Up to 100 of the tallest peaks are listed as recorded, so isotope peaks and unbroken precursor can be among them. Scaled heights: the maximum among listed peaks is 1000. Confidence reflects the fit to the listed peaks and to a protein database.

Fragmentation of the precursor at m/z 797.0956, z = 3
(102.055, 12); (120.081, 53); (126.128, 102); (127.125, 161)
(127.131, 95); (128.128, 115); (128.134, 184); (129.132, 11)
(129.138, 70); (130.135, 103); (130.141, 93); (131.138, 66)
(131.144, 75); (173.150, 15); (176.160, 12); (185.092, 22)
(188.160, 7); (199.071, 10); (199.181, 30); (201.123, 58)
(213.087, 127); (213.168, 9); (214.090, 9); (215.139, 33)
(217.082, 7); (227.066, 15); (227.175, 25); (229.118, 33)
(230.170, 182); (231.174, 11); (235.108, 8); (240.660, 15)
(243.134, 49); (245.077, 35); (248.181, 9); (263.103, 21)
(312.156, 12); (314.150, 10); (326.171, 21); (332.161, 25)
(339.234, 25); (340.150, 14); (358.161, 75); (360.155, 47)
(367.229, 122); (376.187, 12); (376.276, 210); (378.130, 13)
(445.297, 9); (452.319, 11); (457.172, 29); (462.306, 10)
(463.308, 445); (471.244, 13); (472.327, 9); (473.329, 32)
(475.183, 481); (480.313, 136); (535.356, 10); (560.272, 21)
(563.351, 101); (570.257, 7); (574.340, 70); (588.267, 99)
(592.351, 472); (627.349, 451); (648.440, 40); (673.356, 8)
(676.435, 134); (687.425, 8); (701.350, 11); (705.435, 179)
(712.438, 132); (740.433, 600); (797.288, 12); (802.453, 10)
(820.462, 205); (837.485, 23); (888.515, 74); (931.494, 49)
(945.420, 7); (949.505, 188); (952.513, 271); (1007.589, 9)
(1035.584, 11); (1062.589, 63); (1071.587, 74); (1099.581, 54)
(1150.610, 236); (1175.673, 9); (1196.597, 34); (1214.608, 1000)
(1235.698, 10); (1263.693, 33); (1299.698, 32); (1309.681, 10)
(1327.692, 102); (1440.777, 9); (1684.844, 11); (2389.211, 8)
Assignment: (tmt)-HLM(ox)LPDFDLLEDIESK(tmt) (0.99)
Modified residues: a TMT 6/10/11-plex tag on the N-terminus, oxidation on M3 and a TMT 6/10/11-plex tag on K16 | Theoretical neutral mass: 2388.2652 Da | Precursor mass error: -0.1 ppm | Matched intensity: 96% | Bond coverage: 15 of 15 | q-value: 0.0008 | Observed mass: 2388.265 Da
Explained peaks:
* 1214.61 = b8
* 740.43 = b4
* 475.18 = internal PDFD
* 592.35 = y3
* 627.35 = b3
* 463.31 = y2
* 952.51 = b6
* 1150.61 = b8-CH4SO
* 376.28 = y1
* 820.46 = y5
* 949.51 = y6
* 128.13 = reporter ion
* 230.17 = intact tag
* 705.44 = y4
* 127.13 = reporter ion
* 480.31 = b2
* 676.44 = b4-CH4SO
* 712.44 = a4
* 213.09 = internal PD
* 367.23 = b1
* 128.13 = reporter ion
* 130.14 = reporter ion
* 126.13 = reporter ion
* 1327.69 = b9
* 563.35 = b3-CH4SO
* 588.27 = internal PDFDL
* 127.13 = reporter ion
* 130.14 = reporter ion
* 358.16 = internal LED
* 131.14 = reporter ion
* 888.52 = b6-CH4SO
* 1071.59 = a7
* 129.14 = reporter ion
* 574.34 = y3-H2O
* 131.14 = reporter ion
* 1062.59 = y7
* 201.12 = internal DL-CO
* 1099.58 = b7
* 120.08 = F immonium
* 243.13 = internal LE
* 931.49 = y6-H2O
* 360.16 = internal PDF
* 245.08 = internal ED
* 1196.60 = b8-H2O
* 229.12 = internal DL
* 215.14 = internal LE-CO
* 1263.69 = b9-CH4SO
* 1299.70 = a9
* 199.18 = internal LL-CO
* 339.23 = a1
* 227.18 = internal LL
* 837.49 = b5
* 185.09 = internal PD-CO
* 263.10 = internal DF
* 326.17 = internal LPD
* 227.07 = internal ED-H2O
* 240.66 = b2++
* 340.15 = internal LED-H2O
* 471.24 = internal DLLE
* 378.13 = internal DFD
* 376.19 = internal FDL
* 102.06 = E immonium
* 452.32 = a2
* 1684.84 = b12
* 231.17 = intact tag isotope
* 701.35 = internal PDFDLL
* 1035.58 = b7-CH4SO
* 129.13 = reporter ion
* 199.07 = internal ES-H2O
* 462.31 = b2-H2O
* 1309.68 = b9-H2O
* 802.45 = y5-H2O
* 445.30 = y2-H2O
* 1175.67 = y8
* 214.09 = internal PD isotope
* 1440.78 = b10
* 235.11 = internal DF-CO
* 687.43 = y4-H2O
* 217.08 = internal ES

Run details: In terms of species, the sample is from Homo sapiens. Experimental condition: material: esophageal biopsy; multiplexed: Barrett's esophagus, paired adjacent normal and non-Barrett's control biopsies. The proteins were cleaved with trypsin. The mass spectrometer was Q Exactive HF-X. Peaks come from MaxQuant's processed lists, in which most multiply charged fragments are given as 1+.